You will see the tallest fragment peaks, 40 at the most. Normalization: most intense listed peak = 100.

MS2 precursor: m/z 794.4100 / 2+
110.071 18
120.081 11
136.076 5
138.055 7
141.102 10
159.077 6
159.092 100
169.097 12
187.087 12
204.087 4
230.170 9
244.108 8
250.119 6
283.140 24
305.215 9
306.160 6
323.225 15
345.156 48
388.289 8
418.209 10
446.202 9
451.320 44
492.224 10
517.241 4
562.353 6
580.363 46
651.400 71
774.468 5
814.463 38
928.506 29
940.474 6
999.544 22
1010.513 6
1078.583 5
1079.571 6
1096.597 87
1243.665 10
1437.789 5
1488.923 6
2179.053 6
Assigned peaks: y1 +K(tmtpro) 451.320 | y2 +E 580.363 | y3 +A 651.400 | y4 +Y 814.463 | y5 +N 928.506 | y6 +A 999.544 | y7 +P 1096.597 | y8 +F 1243.665 | b2 +TG 159.077 | b3 +W 345.156 | b4 +F 492.224 | y2-H2O 562.353 | y7-H2O 1078.583 | y7-NH3 1079.571 | int. PA-CO 141.102 | int. PA 169.097 | int. GW 244.108 | int. PAN 283.140 | int. PANY 446.202 | int. PANYA 517.241 | imm. F 120.081 | imm. Y 136.076 | imm. W 159.092 | intact tag 305.215
Putative peptide: TGWFPANYAEK(tmtpro)
Certainty: confident, 99%
Close rivals: none in contention
Modifications: a TMTpro tag on K11 | Calculated mass: 1586.8054 Da | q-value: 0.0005 | Organism: Rattus norvegicus

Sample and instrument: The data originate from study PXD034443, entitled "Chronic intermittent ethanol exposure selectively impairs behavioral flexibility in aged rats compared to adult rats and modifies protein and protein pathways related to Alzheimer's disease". Derived from Rattus norvegicus. The sample: material: hippocampus; time: young adult (8 weeks old at start); tmt mix: ethanol gavage and water gavage rats; fraction: 1. Digested with trypsin. MS used: Q Exactive HF.